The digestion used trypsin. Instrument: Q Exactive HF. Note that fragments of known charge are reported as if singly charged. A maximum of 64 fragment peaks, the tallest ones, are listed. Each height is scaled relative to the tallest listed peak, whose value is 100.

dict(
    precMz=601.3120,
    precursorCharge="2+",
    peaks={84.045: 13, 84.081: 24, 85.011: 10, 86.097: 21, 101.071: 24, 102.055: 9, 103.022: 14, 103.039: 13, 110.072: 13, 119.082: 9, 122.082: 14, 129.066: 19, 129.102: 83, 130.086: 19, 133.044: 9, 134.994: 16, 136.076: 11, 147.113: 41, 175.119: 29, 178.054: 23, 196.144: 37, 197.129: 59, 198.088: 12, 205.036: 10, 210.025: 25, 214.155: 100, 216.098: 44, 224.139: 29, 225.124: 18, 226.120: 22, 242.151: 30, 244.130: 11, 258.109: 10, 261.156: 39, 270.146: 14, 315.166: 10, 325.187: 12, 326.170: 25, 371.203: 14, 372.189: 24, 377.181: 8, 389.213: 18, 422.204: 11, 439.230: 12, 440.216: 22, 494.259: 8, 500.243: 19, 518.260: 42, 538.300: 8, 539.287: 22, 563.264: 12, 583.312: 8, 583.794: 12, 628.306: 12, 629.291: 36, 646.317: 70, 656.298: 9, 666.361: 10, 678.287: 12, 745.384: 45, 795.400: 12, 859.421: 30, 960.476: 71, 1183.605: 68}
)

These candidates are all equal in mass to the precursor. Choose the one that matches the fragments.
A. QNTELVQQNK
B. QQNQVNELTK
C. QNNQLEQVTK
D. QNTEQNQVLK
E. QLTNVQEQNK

Candidate E: QLTNVQEQNK. Series b and y, matched ions: 3 for A, 1 for B, 1 for C, 1 for D and 9 for E.

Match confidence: secure, 99%
Interpreted peaks: 147.113 -> y1, 261.156 -> y2, 389.213 -> y3, 518.260 -> y4, 646.317 -> y5, 745.384 -> y6, 859.421 -> y7, 960.476 -> y8, 242.151 -> b2, 129.102 -> y1-H2O, 130.086 -> y1-NH3, 244.130 -> y2-NH3, 371.203 -> y3-H2O, 372.189 -> y3-NH3, 500.243 -> y4-H2O, 628.306 -> y5-H2O, 629.291 -> y5-NH3, 224.139 -> b2-H2O, 225.124 -> b2-NH3, 325.187 -> b3-H2O, 326.170 -> b3-NH3, 439.230 -> b4-H2O, 440.216 -> b4-NH3, 538.300 -> b5-H2O, 539.287 -> b5-NH3, 666.361 -> b6-H2O, 795.400 -> b7-H2O, 101.071 -> a1, 214.155 -> a2, 198.088 -> internal TN-H2O, 216.098 -> internal TN, 258.109 -> internal QE, 315.166 -> internal TNV, 84.045 -> imm. E-H2O, 84.081 -> imm. K-NH3, 86.097 -> imm. L/I, 102.055 -> imm. E